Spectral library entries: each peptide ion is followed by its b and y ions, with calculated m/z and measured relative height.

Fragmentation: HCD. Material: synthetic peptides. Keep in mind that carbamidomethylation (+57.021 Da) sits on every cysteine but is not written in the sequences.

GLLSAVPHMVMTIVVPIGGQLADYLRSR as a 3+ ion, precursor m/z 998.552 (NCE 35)
171.1128 20 b(2)
175.1190 48 y(1)
262.1510 6 y(2)
284.1969 19 b(3)
347.7034 62 y(5)^2+
371.2289 8 b(4)
541.3344 17 b(6)
619.3252 8 b(12)^2+
694.3995 56 y(5)
723.3966 58 y(13)^2+
772.9308 17 y(14)^2+
809.4265 7 y(6)
822.4650 30 y(15)^2+
823.4620 8 b(16)^2+
879.0071 8 y(16)^2+
880.4636 10 y(7)
906.4866 10 b(9)
929.5309 25 y(17)^2+
995.0511 37 y(18)^2+
1005.5550 10 b(10)
1044.5853 45 y(19)^2+
1110.1056 25 y(20)^2+
1178.6277 100 y(10)
1178.6350 100 y(21)^2+
1227.1614 70 y(22)^2+
1350.7272 14 b(13)
1445.7859 25 y(13)

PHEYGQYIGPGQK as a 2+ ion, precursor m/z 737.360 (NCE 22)
147.1128 2 y(1)
235.1190 100 b(2)
332.1928 1 y(3)
364.1616 29 b(3)
429.2456 15 y(4)
486.2671 45 y(5)
527.2249 17 b(4)
584.2463 5 b(5)
599.3511 13 y(6)
664.3069 10 b(12)^2+
688.8333 100 y(12)^2+
712.3049 11 b(6)
762.4145 14 y(7)
875.3682 14 b(7)
890.4730 5 y(8)
947.4945 31 y(9)
988.4523 39 b(8)
1045.4738 9 b(9)
1110.5579 55 y(10)
1199.5480 2 b(11)
1239.6005 94 y(11)
1327.6066 6 b(12)

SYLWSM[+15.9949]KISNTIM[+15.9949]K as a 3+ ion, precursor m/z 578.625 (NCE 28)
147.1128 19 y(1)
251.1026 84 b(2)
294.1482 12 y(2)
364.1867 21 b(3)
407.2323 3 y(3)
475.7706 4 y(8)^2+
508.2799 4 y(4)
549.2883 9 y(9)^2+
592.8043 63 y(10)^2+
622.3229 9 y(5)
685.8440 99 y(11)^2+
709.3549 27 y(6)
742.3860 100 y(12)^2+
822.4390 7 y(7)
823.9177 3 y(13)^2+
950.5339 4 y(8)

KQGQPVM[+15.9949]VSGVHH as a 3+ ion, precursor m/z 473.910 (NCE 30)
156.0768 100 y(1)
268.6324 6 y(5)^2+
270.1505 13 b(5)^2+
293.1357 11 y(2)
319.6847 13 b(6)^2+
391.6843 5 y(7)^2+
393.2024 11 b(7)^2+
442.2408 38 b(4)
449.2256 17 y(4)
489.7449 11 y(9)^2+
536.2576 28 y(5)
635.3260 28 y(6)
638.3621 17 b(6)
782.3614 31 y(7)
785.3975 9 b(7)

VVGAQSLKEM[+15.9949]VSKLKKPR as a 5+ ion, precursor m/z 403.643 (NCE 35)
136.5895 1 y(2)^2+
175.1190 48 y(1)
199.1441 31 b(2)
200.6370 1 y(3)^2+
256.1656 16 b(3)
264.6844 8 y(4)^2+
272.1717 68 y(2)
321.2265 18 y(5)^2+
327.2027 5 b(4)
385.2740 16 y(6)^2+
400.2667 71 y(3)
428.7900 31 y(7)^2+
453.9429 23 y(11)^3+
478.3242 17 y(8)^2+
491.6376 9 y(12)^3+
520.6483 25 y(13)^3+
528.3616 100 y(4)
551.8419 15 y(9)^2+
587.0135 2 y(15)^3+
606.0206 10 y(16)^3+
616.3632 29 y(10)^2+
641.4457 67 y(5)
655.3774 3 b(7)
680.4106 30 y(11)^2+
736.9527 7 y(12)^2+
769.5406 18 y(6)
780.4687 10 y(13)^2+
856.5727 26 y(7)
955.6411 7 y(8)
1102.6765 1 y(9)
1231.7191 1 y(10)

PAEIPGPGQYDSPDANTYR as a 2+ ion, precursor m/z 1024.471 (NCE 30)
169.0972 14 b(2)
175.1190 3 y(1)
298.1397 74 b(3)
338.1823 1 y(2)
411.2238 31 b(4)
439.2299 3 y(3)
508.2766 4 b(5)
553.2729 1 y(4)
565.2980 2 b(6)
624.3100 14 y(5)
739.3369 1 y(6)
742.3260 9 y(13)^2+
770.8368 3 y(14)^2+
819.3632 100 y(15)^2+
836.3897 7 y(7)
847.4308 2 b(9)
875.9052 8 y(16)^2+
923.4218 20 y(8)
1038.4487 6 y(9)
1125.5211 2 b(11)
1201.5120 6 y(10)
1386.5920 2 y(12)
1483.6448 4 y(13)
1540.6663 5 y(14)
1637.7190 36 y(15)

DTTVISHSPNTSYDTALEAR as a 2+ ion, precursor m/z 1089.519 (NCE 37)
175.1190 20 y(1)
217.0819 6 b(2)
246.1561 44 y(2)
318.1296 29 b(3)
375.1987 6 y(3)
417.1980 32 b(4)
488.2827 6 y(4)
530.2820 10 b(5)
559.3198 8 y(5)
617.3141 5 b(6)
660.3675 75 y(6)
754.3730 7 b(7)
775.3945 10 y(7)
781.3657 3 y(14)^2+
841.4050 10 b(8)
938.4578 11 y(8)
1025.4899 10 y(9)
1126.5375 11 y(10)
1240.5804 4 y(11)
1337.6332 100 y(12)
1424.6652 48 y(13)
1561.7241 15 y(14)
1648.7561 23 y(15)
1761.8402 7 y(16)

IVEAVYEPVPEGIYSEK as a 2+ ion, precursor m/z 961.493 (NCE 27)
147.1128 1 y(1)
213.1598 21 b(2)
276.1554 1 y(2)
342.2024 19 b(3)
363.1874 5 y(3)
413.2395 54 b(4)
461.7295 1 y(8)^2+
511.2637 1 y(9)^2+
512.3079 20 b(5)
526.2507 12 y(4)
559.7900 1 y(10)^2+
639.3348 2 y(5)
675.3712 9 b(6)
696.3563 8 y(6)
804.4138 9 b(7)
825.3989 1 y(7)
901.4666 2 b(8)
922.4517 56 y(8)
1000.5350 1 b(9)
1021.5201 3 y(9)
1118.5729 100 y(10)
1247.6154 25 y(11)
1410.6787 52 y(12)
1509.7472 10 y(13)
1580.7843 4 y(14)
1709.8269 3 y(15)

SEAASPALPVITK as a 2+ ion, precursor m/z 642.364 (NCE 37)
147.1128 5 y(1)
217.0819 100 b(2)
248.1605 17 y(2)
288.1190 65 b(3)
359.1561 9 b(4)
361.2445 18 y(3)
419.7735 13 y(8)^2+
446.1881 3 b(5)
460.3130 2 y(4)
463.2895 1 y(9)^2+
543.2409 1 b(6)
557.3657 87 y(5)
670.4498 14 y(6)
741.4869 10 y(7)
838.5397 40 y(8)
925.5717 14 y(9)
996.6088 5 y(10)
1067.6459 4 y(11)

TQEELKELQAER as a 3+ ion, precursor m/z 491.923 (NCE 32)
175.1190 23 y(1)
230.1135 46 b(2)
252.1323 1 y(4)^2+
304.1616 8 y(2)
308.6743 1 y(5)^2+
359.1561 6 b(3)
375.1987 48 y(3)
437.2431 37 y(7)^2+
488.1987 3 b(4)
493.7851 33 y(8)^2+
503.2572 55 y(4)
558.3064 11 y(9)^2+
616.3413 71 y(5)
622.8277 61 y(10)^2+
686.8570 6 y(11)^2+
729.3777 1 b(6)
745.3839 100 y(6)
858.4203 3 b(7)
873.4789 42 y(7)
986.5629 15 y(8)
1115.6055 2 y(9)

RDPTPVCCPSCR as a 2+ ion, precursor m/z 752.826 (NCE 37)
175.1190 24 y(1)
272.1353 100 b(2)
470.2358 12 b(4)
519.2344 10 y(4)
666.3569 10 b(6)
839.2957 13 y(6)
986.4183 10 b(8)
1035.4169 27 y(8)
1233.5173 88 y(10)

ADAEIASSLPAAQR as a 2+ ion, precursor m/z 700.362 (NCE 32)
175.1190 6 y(1)
187.0713 12 b(2)
258.1085 27 b(3)
303.1775 3 y(2)
374.2146 3 y(3)
387.1510 39 b(4)
445.2518 2 y(4)
500.2351 12 b(5)
542.3045 63 y(5)
571.2722 4 b(6)
655.3886 16 y(6)
658.3043 1 b(7)
742.4206 29 y(7)
829.4526 69 y(8)
900.4897 100 y(9)
1013.5738 28 y(10)
1142.6165 4 y(11)
1213.6536 1 y(12)

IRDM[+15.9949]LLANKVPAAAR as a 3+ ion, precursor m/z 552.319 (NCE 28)
175.1190 2 y(1)
243.1452 13 y(5)^2+
246.1561 1 y(2)
266.6310 1 b(4)^2+
270.1924 1 b(2)
292.6794 2 y(6)^2+
317.1932 2 y(3)
323.1731 1 b(5)^2+
356.7269 2 y(7)^2+
379.7151 1 b(6)^2+
385.2194 1 b(3)
388.2303 3 y(4)
413.7483 2 y(8)^2+
449.2669 1 y(9)^2+
472.2551 1 b(8)^2+
485.2831 100 y(5)
505.8089 1 y(10)^2+
532.2548 2 b(4)
536.3026 5 b(9)^2+
584.3515 15 y(6)
585.8368 39 b(10)^2+
634.3632 1 b(11)^2+
645.3389 6 b(5)
693.3821 1 y(13)^2+
705.4003 1 b(13)^2+
712.4464 2 y(7)
758.4229 15 b(6)
826.4894 2 y(8)
829.4600 15 b(7)
897.5265 2 y(9)
943.5030 9 b(8)
1071.5979 4 b(9)
1170.6664 1 b(10)